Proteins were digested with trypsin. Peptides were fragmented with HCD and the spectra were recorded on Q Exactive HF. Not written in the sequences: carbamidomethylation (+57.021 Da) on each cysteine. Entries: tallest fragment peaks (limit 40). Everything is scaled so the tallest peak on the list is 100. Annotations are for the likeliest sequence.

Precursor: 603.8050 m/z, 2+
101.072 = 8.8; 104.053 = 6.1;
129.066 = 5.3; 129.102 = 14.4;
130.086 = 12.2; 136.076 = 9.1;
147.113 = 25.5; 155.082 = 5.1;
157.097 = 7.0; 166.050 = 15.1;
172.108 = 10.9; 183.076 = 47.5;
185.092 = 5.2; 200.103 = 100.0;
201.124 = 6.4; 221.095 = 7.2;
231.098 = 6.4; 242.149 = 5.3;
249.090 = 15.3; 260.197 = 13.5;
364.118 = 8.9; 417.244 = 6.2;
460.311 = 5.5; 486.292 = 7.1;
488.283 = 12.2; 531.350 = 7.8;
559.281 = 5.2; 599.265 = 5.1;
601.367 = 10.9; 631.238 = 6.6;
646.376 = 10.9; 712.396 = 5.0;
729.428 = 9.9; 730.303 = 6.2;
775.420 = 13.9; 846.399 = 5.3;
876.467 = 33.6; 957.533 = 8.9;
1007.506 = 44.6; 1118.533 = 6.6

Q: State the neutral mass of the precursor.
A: 1205.595 Da, the result of (m/z minus 1.00728) times 2.

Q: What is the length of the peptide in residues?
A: 11 amino acid residues.

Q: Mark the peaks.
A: 147.11 = y_1; 260.20 = y_2; 460.31 = y_4; 531.35 = y_5; 646.38 = y_6; 775.42 = y_7; 876.47 = y_8; 1007.51 = y_9; 200.10 = b_2; 129.10 = y_1-18; 130.09 = y_1-17; 1118.53 = y_10-17; 559.28 = y_10-18(2+); 183.08 = b_2-17; 172.11 = a_2; 201.12 = TV internal; 231.10 = TE internal; 101.07 = imm(Q); 104.05 = imm(M)

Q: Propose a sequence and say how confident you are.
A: AQMTEDATVIK [secure]

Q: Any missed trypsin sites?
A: None were missed.

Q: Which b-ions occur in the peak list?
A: b2.